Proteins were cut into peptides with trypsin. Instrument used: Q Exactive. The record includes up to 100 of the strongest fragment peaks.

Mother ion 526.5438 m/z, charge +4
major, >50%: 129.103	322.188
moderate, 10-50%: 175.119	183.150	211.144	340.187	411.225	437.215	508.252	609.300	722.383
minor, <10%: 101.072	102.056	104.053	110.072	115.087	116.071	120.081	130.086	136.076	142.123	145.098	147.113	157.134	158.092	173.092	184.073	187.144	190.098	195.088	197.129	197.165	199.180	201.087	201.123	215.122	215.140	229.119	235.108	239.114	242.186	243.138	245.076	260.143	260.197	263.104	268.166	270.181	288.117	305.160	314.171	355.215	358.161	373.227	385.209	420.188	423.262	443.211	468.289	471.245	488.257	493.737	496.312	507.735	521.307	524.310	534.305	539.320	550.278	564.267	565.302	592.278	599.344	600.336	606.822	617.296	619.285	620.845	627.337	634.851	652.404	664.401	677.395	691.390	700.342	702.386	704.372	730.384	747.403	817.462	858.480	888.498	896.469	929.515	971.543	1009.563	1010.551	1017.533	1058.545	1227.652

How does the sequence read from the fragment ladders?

A neutral mass of 2102.146 Da follows from the precursor at m/z 526.5438 with charge 4+.

y-ion ladder, read starting at the C-terminus, from H2O plus a proton (19.018):
y1 175.119: +156.101 = R
y2 322.188: +147.069 = F
y3 437.215: +115.027 = D
y4 508.252: +71.037 = A
y5 609.300: +101.048 = T
y6 722.383: +113.083 = L/I
What is left from the last y ion to MH+: 1380.77 = an unread stretch

b ions, from the N-terminus, starting at a proton (1.007):
b2 260.143: +259.136 = a gap that could be K + M
b3 373.227: +113.084 = L/I
b4 488.257: +115.030 = D
b5 617.296: +129.039 = E
b6 730.384: +113.088 = L/I
b7 858.480: +128.096 = K

The complement of y 722.383 lies 523.30 from b 858.480: an unread stretch

From these steps alone: {259.136}LDELK{523.30}LTADFR. Mass does not tell L from I, so L stands for either.

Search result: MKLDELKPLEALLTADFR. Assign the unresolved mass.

Gap 259.136 -> MK (259.135)
Gap 523.30 -> PLEAL (523.301)
The whole peptide comes to 2102.145 Da, against 2102.146 measured.

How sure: high, 99%
Fragment matches:
102.056: imm. E
104.053: imm. M
120.081: imm. F
145.098: internal TA-CO
158.092: y1-NH3+
173.092: internal TA
175.119: y1+
183.150: internal PL-CO
187.144: internal LT-CO
197.129: internal LT-H2O
201.087: internal EA
201.123: internal LD-CO
211.144: internal PL
215.140: internal LT
229.119: internal LD
235.108: internal DF-CO
242.186: internal KL
245.076: internal DE
260.143: b2+
263.104: internal DF
288.117: internal TAD
305.160: y2-NH3+
314.171: internal LEA
322.188: y2+
340.187: internal PLE
355.215: b3-H2O+
358.161: internal LDE
373.227: b3+
411.225: internal PLEA
420.188: y3-NH3+
437.215: y3+
471.245: internal LDEL
488.257: b4+
508.252: y4+
524.310: internal PLEAL
592.278: y5-NH3+
609.300: y5+
617.296: b5+
634.851: b11++
691.390: b12++
702.386: a6+
704.372: y6-H2O+
722.383: y6+
730.384: b6+
817.462: y7-H2O+
858.480: b7+
888.498: y8-H2O+
1017.533: y9-H2O+